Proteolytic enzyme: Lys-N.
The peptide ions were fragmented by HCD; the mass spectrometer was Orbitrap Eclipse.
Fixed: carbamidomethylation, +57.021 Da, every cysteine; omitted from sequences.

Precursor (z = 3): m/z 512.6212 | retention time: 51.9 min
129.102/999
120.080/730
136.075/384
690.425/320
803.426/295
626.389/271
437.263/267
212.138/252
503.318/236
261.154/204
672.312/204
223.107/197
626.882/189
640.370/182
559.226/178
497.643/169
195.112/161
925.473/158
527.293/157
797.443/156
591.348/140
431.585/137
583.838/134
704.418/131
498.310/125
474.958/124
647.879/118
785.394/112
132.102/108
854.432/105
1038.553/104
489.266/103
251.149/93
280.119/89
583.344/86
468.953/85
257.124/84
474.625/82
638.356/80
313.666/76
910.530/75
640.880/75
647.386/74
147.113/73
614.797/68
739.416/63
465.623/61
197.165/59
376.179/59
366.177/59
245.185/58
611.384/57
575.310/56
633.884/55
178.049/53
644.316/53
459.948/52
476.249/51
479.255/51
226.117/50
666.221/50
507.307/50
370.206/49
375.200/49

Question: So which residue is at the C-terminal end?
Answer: The residue is lysine (K).

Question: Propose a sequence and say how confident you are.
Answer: KLGAQLADLHLDNK (almost certain)

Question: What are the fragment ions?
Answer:
mz,ion
129.102,y1-H2O
147.113,y1
261.154,y2
313.666,y5^2+
370.206,y6^2+
376.179,y3
489.266,y4
498.310,b5
611.384,b6
638.356,b12^2+
739.416,y6
797.443,b8
854.432,y7
910.530,b9
925.473,y8
1038.553,y9

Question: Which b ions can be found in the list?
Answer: b5, b6, b8, b9 and b12.

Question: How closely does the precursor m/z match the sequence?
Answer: From the calculated m/z, 512.6229, an error of -3.2 ppm follows.